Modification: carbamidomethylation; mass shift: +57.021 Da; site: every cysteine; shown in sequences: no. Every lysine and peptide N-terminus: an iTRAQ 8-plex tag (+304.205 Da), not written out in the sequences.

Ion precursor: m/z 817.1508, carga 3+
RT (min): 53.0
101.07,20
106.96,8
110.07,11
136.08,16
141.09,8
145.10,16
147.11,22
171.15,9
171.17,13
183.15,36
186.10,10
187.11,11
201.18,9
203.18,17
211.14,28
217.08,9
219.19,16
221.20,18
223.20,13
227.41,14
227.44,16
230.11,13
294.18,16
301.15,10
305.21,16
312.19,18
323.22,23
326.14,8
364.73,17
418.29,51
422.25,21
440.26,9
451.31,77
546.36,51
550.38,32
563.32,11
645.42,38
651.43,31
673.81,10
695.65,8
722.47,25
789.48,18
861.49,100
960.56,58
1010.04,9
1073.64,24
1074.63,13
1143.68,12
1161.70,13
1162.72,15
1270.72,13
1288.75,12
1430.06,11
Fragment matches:
* 451.31 = y1 +K
* 550.38 = y2 +V
* 651.43 = y3 +T
* 722.47 = y4 +A
* 1161.70 = y8
* 418.29 = b1 +L
* 546.36 = b2 +Q
* 645.42 = b3 +V
* 861.49 = b5 +TN(+0.98)
* 960.56 = b6 +V
* 1073.64 = b7 +L
* 1288.75 = b9 +SQ
* 1143.68 = y8-H2O
* 1270.72 = b9-H2O
* 183.15 = int PL-CO
* 211.14 = int PL
* 217.08 = int TN(+0.98)
* 230.11 = int TQ
* 301.15 = int TQA
* 101.07 = Q immonium
* 305.21 = tag ion
Matches:
  LQVTN(+0.98)VLSQPLTQATVK: firm
PTMs: deamidation on N5
Molecular formula: C95[13C]14H189N27[15N]2O33
Theoretical neutral mass: 2448.4413 Da
Precursor mass error: -4.4 ppm
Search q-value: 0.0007
Observed mass: 2448.431 Da

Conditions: The sample was obtained from Capra hircus. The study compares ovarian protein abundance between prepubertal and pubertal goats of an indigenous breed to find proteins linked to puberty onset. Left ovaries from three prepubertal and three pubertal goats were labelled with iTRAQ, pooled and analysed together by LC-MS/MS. Sample details: strain: Anhui white goat; material: ovary; itraq mix: prepubertal and pubertal ovaries. Digestion enzyme: trypsin. Instrument for these spectra: Q Exactive HF.